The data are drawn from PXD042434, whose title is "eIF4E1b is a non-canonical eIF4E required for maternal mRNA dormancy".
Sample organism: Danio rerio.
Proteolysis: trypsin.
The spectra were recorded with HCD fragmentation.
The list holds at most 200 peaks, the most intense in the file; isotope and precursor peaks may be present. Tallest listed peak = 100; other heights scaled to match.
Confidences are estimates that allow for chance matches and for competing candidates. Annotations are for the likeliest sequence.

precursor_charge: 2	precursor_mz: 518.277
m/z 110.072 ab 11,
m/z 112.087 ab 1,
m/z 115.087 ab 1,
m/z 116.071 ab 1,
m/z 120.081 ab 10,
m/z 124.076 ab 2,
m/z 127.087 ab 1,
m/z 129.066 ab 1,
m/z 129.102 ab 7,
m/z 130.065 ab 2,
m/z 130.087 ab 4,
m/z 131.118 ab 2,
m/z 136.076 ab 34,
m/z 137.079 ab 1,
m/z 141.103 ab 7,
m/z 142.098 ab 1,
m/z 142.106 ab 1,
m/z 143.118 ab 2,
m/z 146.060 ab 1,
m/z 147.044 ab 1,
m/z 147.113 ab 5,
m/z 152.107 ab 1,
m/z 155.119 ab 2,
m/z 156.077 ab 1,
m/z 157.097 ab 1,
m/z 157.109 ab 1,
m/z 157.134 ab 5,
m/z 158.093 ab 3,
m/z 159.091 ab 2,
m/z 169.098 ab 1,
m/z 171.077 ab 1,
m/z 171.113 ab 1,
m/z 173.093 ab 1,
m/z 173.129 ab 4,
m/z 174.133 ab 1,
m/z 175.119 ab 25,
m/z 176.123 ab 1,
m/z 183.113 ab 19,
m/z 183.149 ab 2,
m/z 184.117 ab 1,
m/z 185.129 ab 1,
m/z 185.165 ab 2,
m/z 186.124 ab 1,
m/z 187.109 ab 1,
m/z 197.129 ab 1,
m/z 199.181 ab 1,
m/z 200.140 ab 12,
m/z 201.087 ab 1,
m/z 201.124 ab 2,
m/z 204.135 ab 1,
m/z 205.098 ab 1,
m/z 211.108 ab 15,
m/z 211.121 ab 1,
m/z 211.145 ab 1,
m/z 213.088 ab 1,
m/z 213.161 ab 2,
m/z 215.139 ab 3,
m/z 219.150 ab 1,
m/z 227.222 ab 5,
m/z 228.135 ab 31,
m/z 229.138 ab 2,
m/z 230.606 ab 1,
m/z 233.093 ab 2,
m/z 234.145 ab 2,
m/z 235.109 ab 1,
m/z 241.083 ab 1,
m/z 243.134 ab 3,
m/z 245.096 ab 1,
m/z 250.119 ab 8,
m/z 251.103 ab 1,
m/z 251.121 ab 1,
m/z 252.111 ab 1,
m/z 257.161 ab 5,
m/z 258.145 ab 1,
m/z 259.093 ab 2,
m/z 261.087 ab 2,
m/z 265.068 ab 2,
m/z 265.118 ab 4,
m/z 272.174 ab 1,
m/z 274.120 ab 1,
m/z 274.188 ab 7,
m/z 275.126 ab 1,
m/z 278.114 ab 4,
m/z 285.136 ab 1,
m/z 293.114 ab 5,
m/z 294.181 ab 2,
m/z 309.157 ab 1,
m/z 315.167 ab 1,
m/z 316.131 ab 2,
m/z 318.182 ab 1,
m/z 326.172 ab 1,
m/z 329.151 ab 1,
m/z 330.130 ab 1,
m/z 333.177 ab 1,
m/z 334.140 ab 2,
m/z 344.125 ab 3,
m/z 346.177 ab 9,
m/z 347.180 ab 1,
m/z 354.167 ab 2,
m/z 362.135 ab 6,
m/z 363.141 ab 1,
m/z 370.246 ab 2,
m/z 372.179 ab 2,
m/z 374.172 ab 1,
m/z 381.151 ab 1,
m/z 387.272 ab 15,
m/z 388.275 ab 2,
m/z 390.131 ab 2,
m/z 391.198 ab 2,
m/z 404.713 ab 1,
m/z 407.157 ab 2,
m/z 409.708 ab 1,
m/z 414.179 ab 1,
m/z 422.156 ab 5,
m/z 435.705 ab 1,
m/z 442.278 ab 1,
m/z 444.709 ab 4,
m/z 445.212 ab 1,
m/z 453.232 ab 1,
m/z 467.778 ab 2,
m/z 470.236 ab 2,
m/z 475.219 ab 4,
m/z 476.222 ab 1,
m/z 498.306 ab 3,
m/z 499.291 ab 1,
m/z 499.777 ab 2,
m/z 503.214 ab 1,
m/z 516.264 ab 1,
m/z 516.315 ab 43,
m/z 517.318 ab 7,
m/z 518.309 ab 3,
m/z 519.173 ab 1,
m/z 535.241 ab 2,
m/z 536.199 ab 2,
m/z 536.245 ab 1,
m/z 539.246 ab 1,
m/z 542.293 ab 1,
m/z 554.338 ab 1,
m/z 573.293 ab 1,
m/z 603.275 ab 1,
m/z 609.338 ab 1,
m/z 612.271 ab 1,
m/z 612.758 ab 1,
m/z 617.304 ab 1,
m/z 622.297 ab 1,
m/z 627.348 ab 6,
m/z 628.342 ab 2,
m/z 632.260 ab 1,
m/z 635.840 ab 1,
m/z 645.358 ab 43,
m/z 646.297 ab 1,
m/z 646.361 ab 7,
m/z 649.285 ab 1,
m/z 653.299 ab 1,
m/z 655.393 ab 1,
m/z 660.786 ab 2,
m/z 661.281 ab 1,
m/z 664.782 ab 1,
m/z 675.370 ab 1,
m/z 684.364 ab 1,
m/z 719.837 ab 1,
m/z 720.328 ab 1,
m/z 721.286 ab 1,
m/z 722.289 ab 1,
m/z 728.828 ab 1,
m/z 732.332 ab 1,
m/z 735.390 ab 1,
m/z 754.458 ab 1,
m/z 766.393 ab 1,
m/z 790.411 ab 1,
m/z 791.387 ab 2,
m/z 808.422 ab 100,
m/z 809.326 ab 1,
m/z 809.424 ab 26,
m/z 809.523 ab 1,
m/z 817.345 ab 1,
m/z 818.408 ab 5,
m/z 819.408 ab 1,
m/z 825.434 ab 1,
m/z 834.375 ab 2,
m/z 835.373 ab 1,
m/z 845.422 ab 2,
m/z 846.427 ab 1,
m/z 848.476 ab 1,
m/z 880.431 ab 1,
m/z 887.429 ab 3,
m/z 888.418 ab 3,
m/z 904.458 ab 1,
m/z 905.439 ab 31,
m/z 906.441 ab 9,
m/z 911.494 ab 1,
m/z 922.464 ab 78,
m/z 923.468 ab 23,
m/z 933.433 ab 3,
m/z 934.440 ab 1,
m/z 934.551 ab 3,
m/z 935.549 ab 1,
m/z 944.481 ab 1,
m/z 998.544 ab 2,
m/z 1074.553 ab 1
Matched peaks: 175.12 (y1 +R) | 274.19 (y2 +V) | 387.27 (y3 +L) | 516.32 (y4 +E) | 645.36 (y5 +E) | 808.42 (y6 +Y) | 404.71 (y6(2+)) | 922.46 (y7 +N) | 228.14 (b2 +IN) | 391.20 (b3 +Y) | 649.29 (b5 +EE) | 157.11 (y1-18) | 158.09 (y1-17) | 257.16 (y2-17) | 370.25 (y3-17) | 498.31 (y4-18) | 499.29 (y4-17) | 627.35 (y5-18) | 790.41 (y6-18) | 791.39 (y6-17) | 904.46 (y7-18) | 905.44 (y7-17) | 211.11 (b2-17) | 374.17 (b3-17) | 503.21 (b4-17) | 632.26 (b5-17) | 200.14 (a2) | 185.17 (int. LV-28) | 213.16 (int. LV) | 215.14 (int. EL-28) | 241.08 (int. EE-18) | 243.13 (int. EL) | 250.12 (int. NY-28) | 259.09 (int. EE) | 265.12 (int. YE-28) | 278.11 (int. NY) | 293.11 (int. YE) | 354.17 (int. EEL-18) | 372.18 (int. EEL) | 407.16 (int. NYE) | 422.16 (int. YEE) | 535.24 (int. YEEL) | 536.20 (int. NYEE) | 112.09 (imm R-17) | 136.08 (imm Y) | 137.08 (imm Y 13C) | 176.12 (y1 13C) | 229.14 (b2 13C) | 251.12 (int. NY-28 13C) | 388.28 (y3 13C) | 517.32 (y4 13C) | 536.25 (int. YEEL 13C) | 646.36 (y5 13C) | 809.42 (y6 13C) | 906.44 (y7-17 13C) | 923.47 (y7 13C)
Interpretation: INYEELVR [99%]
Calculated monoisotopic mass: 1034.5397 Da
Explained intensity: 70%
Cleavage: one end was not made by the enzyme
Order not fixed by the main ion series: none